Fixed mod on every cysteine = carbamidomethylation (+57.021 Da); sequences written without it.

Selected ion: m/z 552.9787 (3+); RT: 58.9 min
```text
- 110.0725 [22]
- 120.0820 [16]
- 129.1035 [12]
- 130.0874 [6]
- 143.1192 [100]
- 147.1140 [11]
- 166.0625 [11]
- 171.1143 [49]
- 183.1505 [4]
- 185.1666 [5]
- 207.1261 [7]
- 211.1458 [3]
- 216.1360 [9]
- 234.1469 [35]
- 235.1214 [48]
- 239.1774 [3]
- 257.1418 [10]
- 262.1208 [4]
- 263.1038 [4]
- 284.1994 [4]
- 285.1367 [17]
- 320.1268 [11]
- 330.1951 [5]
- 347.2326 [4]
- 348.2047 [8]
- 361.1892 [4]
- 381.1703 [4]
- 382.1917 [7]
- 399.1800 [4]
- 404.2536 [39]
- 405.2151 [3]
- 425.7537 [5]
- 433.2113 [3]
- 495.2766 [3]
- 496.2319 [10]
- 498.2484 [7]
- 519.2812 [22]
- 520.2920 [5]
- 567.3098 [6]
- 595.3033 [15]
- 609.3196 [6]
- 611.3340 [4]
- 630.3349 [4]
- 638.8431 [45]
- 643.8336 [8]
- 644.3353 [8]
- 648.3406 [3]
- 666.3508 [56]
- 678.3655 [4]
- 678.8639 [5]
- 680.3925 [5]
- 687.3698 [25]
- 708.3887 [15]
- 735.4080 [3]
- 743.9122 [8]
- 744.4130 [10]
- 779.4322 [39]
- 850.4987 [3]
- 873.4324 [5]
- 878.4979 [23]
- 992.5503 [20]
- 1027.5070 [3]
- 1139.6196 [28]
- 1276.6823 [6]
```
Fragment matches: 147.1140 (y1 +K) | 234.1469 (y2 +S) | 347.2326 (y3 +L) | 404.2536 (y4 +G) | 519.2812 (y5 +D) | 666.3508 (y6 +F) | 992.5503 (y9 +NVL) | 1139.6196 (y10 +F) | 1276.6823 (y11 +H) | 638.8431 (y11++) | 687.3698 (y12++ +P) | 743.9122 (y13++ +L) | 171.1143 (b2 +AV) | 284.1994 (b3 +L) | 779.4322 (b7) | 878.4979 (b8 +V) | 129.1035 (y1-H2O) | 130.0874 (y1-NH3) | 216.1360 (y2-H2O) | 648.3406 (y6-H2O) | 630.3349 (y11-NH3++) | 678.3655 (y12-H2O++) | 143.1192 (a2) | 850.4987 (a8) | 183.1505 (internal LP-CO) | 207.1261 (internal PH-CO) | 211.1458 (internal LP) | 235.1214 (internal PH) | 257.1418 (internal HF-CO) | 262.1208 (internal FN) | 263.1038 (internal FD) | 285.1367 (internal HF) | 320.1268 (internal FDG) | 348.2047 (internal LPH) | 361.1892 (internal FNV) | 382.1917 (internal PHF) | 399.1800 (internal HFN) | 433.2113 (internal LFDG) | 495.2766 (internal LPHF) | 496.2319 (internal PHFN) | 498.2484 (internal HFNV) | 595.3033 (internal PHFNV) | 708.3887 (internal PHFNVL) | 110.0725 (H immonium) | 120.0820 (F immonium) | 678.8639 (y12-H2O++ M+1) | 744.4130 (y13++ M+1)
Candidate: AVLPHFNVLFDGLSK
How sure: firm
Mods: none
Precursor mass error: +6.5 ppm
Explained intensity: 90%
Source protein: Protein VAC14 homolog (VAC14, Q08AM6)
Protein positions: 127-141
Species: Homo sapiens
Order taken from the database: A1-V2

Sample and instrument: Sample from Homo sapiens. Spectra were acquired by HCD fragmentation.